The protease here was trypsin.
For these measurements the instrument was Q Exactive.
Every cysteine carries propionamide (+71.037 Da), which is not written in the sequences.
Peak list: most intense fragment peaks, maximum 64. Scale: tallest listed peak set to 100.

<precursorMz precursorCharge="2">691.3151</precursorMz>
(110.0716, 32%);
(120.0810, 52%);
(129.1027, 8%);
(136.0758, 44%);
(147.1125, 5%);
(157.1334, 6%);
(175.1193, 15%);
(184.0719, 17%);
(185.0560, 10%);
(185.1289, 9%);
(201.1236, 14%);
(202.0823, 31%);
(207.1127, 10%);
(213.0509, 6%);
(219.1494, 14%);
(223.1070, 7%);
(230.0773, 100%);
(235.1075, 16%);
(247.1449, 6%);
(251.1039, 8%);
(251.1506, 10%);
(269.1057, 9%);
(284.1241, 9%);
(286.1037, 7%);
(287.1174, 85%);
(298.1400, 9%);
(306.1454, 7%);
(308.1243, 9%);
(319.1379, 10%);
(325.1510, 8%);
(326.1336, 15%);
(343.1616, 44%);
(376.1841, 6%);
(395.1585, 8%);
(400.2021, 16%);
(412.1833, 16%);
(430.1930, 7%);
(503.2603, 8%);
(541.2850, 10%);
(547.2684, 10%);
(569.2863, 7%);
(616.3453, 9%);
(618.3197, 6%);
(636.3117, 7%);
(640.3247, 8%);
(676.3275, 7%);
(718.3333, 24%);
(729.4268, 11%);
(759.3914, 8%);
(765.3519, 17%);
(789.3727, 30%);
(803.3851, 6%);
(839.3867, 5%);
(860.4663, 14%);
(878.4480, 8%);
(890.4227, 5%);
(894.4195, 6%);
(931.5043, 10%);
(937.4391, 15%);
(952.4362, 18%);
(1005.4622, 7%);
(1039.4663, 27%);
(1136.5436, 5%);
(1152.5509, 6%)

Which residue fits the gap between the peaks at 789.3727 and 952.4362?
Observed difference: 163.0635. Matching residue: tyrosine (Y). Residue mass: 163.0633.

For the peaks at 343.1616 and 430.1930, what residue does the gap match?
The match is serine (S): gap 87.0314, residue mass 87.0320.

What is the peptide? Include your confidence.
NDLSYAGNFLHM (99%)

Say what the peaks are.
imm(H) (110.0716), imm(F) (120.0810), imm(Y) (136.0758), int LS (201.1236), a2 (202.0823), int YA-CO (207.1127), b2-NH3 (213.0509), int SY-CO (223.1070), b2 (230.0773), int YA (235.1075), int SY (251.1039), int LH (251.1506), y2-H2O (269.1057), y2 (287.1174), int GNF (319.1379), b3-H2O (325.1510), b3-NH3 (326.1336), b3 (343.1616), y3 (400.2021), b4-H2O (412.1833), b4 (430.1930), y4 (547.2684), y6 (718.3333), y7 (789.3727), y8 (952.4362), y9 (1039.4663), y10 (1152.5509)

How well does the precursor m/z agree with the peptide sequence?
The calculated m/z is 691.3139, so the error is +1.7 ppm.

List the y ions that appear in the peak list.
y2, y3, y4, y6, y7, y8, y9 and y10.

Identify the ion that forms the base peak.
Ion: b2. m/z: 230.0773. Corresponds to the first 2 residues (ND), charge 1+.

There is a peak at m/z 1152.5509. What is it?
You are looking at y10 at m/z 1152.5509, which corresponds to the last 10 residues (LSYAGNFLHM), charge 1+.